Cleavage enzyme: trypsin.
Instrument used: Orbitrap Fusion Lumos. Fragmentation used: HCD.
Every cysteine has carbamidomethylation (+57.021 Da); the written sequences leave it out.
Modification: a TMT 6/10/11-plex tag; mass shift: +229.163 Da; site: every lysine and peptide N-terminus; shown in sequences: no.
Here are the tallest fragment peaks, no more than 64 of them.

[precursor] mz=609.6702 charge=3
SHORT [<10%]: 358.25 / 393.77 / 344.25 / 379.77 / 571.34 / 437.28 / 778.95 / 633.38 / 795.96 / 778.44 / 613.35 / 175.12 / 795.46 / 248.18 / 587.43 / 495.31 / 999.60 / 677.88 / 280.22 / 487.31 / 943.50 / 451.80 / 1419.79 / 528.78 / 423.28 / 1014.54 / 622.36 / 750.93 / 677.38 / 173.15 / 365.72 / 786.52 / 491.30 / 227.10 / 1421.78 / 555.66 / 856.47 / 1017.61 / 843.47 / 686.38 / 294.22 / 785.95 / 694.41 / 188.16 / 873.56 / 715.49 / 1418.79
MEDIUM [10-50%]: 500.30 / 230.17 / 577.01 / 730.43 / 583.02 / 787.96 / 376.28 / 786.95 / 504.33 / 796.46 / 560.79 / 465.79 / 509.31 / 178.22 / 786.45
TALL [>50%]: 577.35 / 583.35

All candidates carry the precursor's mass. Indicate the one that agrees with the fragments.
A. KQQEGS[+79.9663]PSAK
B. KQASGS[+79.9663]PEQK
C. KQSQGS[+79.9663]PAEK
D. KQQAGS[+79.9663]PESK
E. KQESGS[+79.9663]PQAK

Best fit: B
Per candidate, the matched b and y ions number 5 for A, 14 for B, 6 for C, 5 for D and 5 for E.

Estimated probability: 99%
Assigned peaks:
230.17,whole tag
294.22,b1²⁺
358.25,b2²⁺
365.72,y4²⁺
376.28,y1
393.77,b3²⁺
437.28,b4²⁺
465.79,b5²⁺
487.31,y2-NH3
500.30,b6-H3PO4²⁺
504.33,y2
577.01,p-H3PO4³⁺
587.43,b1
613.35,b8-H3PO4²⁺
633.38,y3
677.38,b9-H3PO4²⁺
677.88,b9-H3PO4²⁺ isotope
715.49,b2
730.43,y4
786.52,b3
856.47,y6-H3PO4
873.56,b4
943.50,y7-H3PO4
999.60,b6-H3PO4
1014.54,y8-H3PO4